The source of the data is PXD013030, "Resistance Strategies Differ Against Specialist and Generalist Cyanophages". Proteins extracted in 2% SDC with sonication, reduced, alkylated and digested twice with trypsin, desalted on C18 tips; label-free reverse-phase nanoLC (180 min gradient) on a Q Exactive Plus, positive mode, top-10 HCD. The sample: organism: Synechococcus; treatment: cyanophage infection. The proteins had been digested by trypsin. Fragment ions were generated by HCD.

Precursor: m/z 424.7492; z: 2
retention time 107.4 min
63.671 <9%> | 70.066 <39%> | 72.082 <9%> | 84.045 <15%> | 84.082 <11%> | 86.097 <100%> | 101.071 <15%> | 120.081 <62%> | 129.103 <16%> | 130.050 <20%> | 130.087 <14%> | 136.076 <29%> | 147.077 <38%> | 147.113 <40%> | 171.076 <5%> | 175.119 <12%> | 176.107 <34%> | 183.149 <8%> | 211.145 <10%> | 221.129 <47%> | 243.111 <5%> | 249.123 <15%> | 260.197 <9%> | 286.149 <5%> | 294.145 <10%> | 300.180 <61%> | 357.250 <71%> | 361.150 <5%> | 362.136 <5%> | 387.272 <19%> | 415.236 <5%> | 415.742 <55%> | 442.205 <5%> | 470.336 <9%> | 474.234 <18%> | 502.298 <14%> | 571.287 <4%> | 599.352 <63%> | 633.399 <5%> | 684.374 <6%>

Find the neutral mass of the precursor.
847.484 Da, calculated as (m/z − 1.00728) × 2.

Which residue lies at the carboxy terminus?
Lysine (K)

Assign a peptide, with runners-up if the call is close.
{"QSYLPLK": "99%"}

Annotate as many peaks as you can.
y1 at 147.11 | y2 at 260.20 | y3 at 357.25 | y4 at 470.34 | y5 at 633.40 | y1-H2O at 129.10 | y1-NH3 at 130.09 | b3-H2O at 361.15 | b3-NH3 at 362.14 | b4-H2O at 474.23 | b5-H2O at 571.29 | b6-H2O at 684.37 | a1 at 101.07 | parent-H2O 2+ at 415.74 | internal LP-CO at 183.15 | internal LP at 211.15 | imm P at 70.07 | imm Q-NH3 at 84.05 | imm K-NH3 at 84.08 | imm L/I at 86.10 | imm Y at 136.08

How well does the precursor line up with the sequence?
Calculation gives m/z 424.7475, hence an error of +4.1 ppm.

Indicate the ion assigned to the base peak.
Identity of m/z 86.097: imm L/I - the immonium ion of leucine or isoleucine.